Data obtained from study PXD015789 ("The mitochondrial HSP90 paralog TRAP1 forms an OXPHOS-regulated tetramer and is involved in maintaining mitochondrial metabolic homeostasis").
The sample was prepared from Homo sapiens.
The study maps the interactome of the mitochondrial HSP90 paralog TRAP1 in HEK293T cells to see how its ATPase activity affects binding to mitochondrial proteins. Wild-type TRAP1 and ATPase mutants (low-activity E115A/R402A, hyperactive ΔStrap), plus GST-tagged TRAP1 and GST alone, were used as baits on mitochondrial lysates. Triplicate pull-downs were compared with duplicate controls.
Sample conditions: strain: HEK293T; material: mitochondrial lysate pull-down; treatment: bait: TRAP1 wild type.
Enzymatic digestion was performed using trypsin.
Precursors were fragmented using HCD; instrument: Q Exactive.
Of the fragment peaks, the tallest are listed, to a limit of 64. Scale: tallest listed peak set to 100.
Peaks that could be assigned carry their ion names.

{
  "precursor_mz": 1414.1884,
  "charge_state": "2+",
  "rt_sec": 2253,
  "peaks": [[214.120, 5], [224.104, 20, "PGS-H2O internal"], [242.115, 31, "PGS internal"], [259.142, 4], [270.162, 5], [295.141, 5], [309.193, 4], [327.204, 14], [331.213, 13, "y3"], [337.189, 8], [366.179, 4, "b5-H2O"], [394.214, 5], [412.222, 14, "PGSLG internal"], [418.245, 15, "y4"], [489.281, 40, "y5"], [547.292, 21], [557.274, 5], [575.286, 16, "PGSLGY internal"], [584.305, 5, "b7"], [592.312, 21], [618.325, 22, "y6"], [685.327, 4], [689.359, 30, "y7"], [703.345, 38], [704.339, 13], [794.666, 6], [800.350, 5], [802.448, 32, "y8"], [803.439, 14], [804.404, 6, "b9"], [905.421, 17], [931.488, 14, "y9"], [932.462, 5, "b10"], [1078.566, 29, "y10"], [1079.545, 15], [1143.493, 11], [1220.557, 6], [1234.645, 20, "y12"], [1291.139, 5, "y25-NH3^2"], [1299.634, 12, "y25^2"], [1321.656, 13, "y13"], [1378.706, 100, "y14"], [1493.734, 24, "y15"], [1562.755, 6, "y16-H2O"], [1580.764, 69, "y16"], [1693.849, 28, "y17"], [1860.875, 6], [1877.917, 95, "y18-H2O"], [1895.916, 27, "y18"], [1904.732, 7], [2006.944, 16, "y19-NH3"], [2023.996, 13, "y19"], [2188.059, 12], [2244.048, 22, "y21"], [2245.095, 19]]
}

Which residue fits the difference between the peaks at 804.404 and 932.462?
Peak-to-peak difference 128.058; matches glutamine (Q), residue mass 128.059.

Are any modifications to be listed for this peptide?
Yes. Reportable: oxidation on W11.

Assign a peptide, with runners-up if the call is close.
SAAPGSLGYQW[Oxidation]LSDGSGVFEIAEASGVR 0.90

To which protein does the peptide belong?
Heat shock protein 75 kDa, mitochondrial (TRAP1, Q12931), residues 221 to 248.

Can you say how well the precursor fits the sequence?
The expected m/z is 1414.1803, making the error +5.7 ppm.

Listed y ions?
y3, y4, y5, y6, y7, y8, y9, y10, y12, y13, y14, y15, y16, y17, y18, y19, y21 and y25.

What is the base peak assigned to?
Peak at m/z 1378.706, assigned y14: the last 14 residues (GSGVFEIAEASGVR), charge 1+.